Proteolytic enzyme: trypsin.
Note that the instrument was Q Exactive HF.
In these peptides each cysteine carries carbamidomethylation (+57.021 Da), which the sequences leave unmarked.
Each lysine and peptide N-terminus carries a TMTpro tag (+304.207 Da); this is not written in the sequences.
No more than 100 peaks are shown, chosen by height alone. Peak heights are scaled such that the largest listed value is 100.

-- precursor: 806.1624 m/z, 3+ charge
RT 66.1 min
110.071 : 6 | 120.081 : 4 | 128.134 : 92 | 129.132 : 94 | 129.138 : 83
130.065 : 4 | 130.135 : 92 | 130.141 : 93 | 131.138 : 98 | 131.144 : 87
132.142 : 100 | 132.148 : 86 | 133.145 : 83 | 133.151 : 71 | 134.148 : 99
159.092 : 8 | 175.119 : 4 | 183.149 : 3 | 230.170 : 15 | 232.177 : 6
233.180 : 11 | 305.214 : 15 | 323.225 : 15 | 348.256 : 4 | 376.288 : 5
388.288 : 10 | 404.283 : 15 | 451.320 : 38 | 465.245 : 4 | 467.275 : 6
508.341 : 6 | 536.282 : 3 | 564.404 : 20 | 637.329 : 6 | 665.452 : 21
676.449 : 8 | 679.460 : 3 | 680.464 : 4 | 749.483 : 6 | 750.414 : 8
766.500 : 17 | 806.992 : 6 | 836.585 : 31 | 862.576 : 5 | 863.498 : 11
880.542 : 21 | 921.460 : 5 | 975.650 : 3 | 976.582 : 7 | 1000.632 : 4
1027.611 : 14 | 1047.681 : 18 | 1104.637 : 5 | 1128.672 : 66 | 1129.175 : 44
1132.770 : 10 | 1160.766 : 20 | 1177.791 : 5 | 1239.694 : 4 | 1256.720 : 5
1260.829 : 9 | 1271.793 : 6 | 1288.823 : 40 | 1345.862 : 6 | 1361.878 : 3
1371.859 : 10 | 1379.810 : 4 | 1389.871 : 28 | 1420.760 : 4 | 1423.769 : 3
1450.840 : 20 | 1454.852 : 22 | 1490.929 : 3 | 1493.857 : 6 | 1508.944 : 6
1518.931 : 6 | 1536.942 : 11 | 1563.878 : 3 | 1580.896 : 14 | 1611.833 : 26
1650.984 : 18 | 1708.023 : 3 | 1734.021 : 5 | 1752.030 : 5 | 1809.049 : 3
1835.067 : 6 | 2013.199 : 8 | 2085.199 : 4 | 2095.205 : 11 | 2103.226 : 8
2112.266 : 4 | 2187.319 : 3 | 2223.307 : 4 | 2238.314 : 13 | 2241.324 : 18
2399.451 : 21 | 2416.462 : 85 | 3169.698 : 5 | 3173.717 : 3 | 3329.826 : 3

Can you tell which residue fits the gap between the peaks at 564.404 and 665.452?
Measured gap 101.048 versus residue mass 101.048: a match to threonine (T).

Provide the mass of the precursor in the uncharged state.
2415.465 Da, i.e. (m/z − 1.00728) × 3.

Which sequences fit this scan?
VKPNLQTFNTTLK
ID confidence: 99%

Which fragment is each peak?
120.081 is imm(F), 128.134 is reporter, 129.132 is reporter, 129.138 is reporter, 130.135 is reporter, 130.141 is reporter, 131.138 is reporter, 131.144 is reporter, 132.142 is reporter, 132.148 is reporter, 133.145 is reporter, 133.151 is reporter, 134.148 is reporter, 305.214 is whole tag, 376.288 is a1, 404.283 is b1, 451.320 is y1, 564.404 is y2, 665.452 is y3, 766.500 is y4, 836.585 is b2, 880.542 is y5, 1027.611 is y6, 1047.681 is b4, 1132.770 is a5, 1160.766 is b5, 1239.694 is y8-NH3, 1256.720 is y8, 1260.829 is a6, 1271.793 is b6-NH3, 1288.823 is b6, 1361.878 is a7, 1371.859 is b7-H2O, 1389.871 is b7, 1508.944 is a8, 1518.931 is b8-H2O, 1536.942 is b8, 1563.878 is y11-NH3, 1580.896 is y11, 1650.984 is b9, 1734.021 is b10-H2O, 1752.030 is b10, 1835.067 is b11-H2O, 2013.199 is y12, 2416.462 is p

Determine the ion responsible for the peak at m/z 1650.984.
The identity of the m/z 1650.984 peak is b9: the first 9 residues (VKPNLQTFN), charge 1+.

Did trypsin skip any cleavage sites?
Count: 0.

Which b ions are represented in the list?
b1, b2, b4, b5, b6, b7, b8, b9 and b10.

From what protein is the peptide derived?
Small ribosomal subunit protein mS39 (Ptcd3, A0A8I6ANU2), residues 351 to 363; it is shared, with other genes numbering 1.